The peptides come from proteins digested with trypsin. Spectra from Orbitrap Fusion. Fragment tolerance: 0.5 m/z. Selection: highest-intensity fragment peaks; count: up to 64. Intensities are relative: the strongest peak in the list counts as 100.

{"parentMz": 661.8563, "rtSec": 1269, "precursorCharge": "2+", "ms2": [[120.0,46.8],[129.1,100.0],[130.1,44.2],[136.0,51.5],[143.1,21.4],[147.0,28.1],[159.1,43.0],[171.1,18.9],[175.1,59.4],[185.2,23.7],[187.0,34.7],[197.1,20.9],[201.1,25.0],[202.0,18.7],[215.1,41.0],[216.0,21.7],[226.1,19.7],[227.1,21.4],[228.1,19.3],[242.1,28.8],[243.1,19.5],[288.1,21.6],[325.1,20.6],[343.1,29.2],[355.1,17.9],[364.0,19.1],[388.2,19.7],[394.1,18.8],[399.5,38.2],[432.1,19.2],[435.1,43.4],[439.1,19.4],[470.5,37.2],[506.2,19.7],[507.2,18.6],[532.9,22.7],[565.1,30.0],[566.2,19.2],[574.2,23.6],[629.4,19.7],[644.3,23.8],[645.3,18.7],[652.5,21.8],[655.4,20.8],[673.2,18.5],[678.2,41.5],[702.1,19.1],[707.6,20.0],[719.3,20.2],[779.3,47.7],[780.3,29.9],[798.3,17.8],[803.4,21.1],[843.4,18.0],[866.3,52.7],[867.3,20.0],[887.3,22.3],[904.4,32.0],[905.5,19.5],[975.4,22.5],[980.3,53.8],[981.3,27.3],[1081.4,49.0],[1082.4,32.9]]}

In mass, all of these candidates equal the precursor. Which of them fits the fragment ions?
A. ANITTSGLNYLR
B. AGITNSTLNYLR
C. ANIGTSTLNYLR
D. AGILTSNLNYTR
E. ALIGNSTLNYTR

B = AGITNSTLNYLR.

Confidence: near certain
Matched peaks: 129.1 -> b2, 136.0 -> imm(Y), 175.1 -> y1, 242.1 -> b3, 288.1 -> y2, 325.1 -> b4-18, 343.1 -> b4, 439.1 -> b5-18, 565.1 -> y4, 678.2 -> y5, 779.3 -> y6, 780.3 -> y6 isotope, 866.3 -> y7, 867.3 -> y7 isotope, 980.3 -> y8, 981.3 -> y8 isotope, 1081.4 -> y9, 1082.4 -> y9 isotope